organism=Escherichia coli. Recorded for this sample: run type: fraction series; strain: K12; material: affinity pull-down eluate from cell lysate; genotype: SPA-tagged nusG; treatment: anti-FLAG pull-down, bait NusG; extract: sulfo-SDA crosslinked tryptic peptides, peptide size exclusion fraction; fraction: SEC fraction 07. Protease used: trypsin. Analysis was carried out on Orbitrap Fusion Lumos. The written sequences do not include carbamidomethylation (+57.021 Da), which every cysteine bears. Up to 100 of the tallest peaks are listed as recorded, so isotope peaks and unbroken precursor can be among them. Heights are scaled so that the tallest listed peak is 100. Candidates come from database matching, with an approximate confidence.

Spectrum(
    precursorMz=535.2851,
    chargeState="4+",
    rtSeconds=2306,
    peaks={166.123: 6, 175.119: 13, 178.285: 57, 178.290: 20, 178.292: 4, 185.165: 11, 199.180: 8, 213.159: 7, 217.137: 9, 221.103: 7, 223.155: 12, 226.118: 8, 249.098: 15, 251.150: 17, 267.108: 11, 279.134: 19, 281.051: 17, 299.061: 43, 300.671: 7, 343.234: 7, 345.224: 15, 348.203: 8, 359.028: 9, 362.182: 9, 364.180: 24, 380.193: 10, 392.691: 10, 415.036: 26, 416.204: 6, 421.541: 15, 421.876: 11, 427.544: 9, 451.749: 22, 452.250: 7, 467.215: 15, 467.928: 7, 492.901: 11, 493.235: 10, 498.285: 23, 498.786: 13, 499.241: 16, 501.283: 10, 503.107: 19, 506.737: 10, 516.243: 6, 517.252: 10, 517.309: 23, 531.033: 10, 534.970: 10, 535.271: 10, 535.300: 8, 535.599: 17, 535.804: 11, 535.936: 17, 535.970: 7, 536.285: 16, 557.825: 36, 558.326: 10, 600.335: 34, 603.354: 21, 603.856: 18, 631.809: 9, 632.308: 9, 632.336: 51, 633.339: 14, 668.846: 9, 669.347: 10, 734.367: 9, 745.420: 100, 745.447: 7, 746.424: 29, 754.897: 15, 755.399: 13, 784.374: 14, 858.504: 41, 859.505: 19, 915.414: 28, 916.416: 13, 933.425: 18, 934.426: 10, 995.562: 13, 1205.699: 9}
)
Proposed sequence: EHIHIDGMPLHIIDTAGLR (0.99)
Bonds covered: 12 of 18
Protein match: tRNA modification GTPase MnmE (mnmE, Q8XB41)
Organism: Escherichia coli
Neutral mass: 2137.111 Da
Stretches of unproven order: E1-H2, D6-M8, P9-L10, T15-A16, G17-L18
Peak assignments: 175.119 y1, 223.155 internal HI-CO, 249.098 b2-H2O, 251.150 internal HI, 267.108 b2, 345.224 y3, 348.203 internal PLH, 362.182 b3-H2O, 364.180 b6-H2O++, 380.193 b3, 392.691 b7-H2O++, 427.544 b11+++, 467.215 b8++, 498.285 y9++, 498.786 y9++ 13C, 499.241 b4-H2O, 506.737 b9-H2O++, 517.252 b4, 517.309 y5, 531.033 parent-NH3++++, 603.354 y11++, 603.856 y11++ 13C, 631.809 b11-H2O++, 632.308 b11-H2O++ 13C, 632.336 y6, 633.339 y6 13C, 745.420 y7, 746.424 y7 13C, 754.897 y14++, 755.399 y14++ 13C, 784.374 b7-H2O, 858.504 y8, 859.505 y8 13C, 915.414 b8-H2O, 916.416 b8-H2O 13C, 933.425 b8, 934.426 b8 13C, 995.562 y9, 1205.699 y11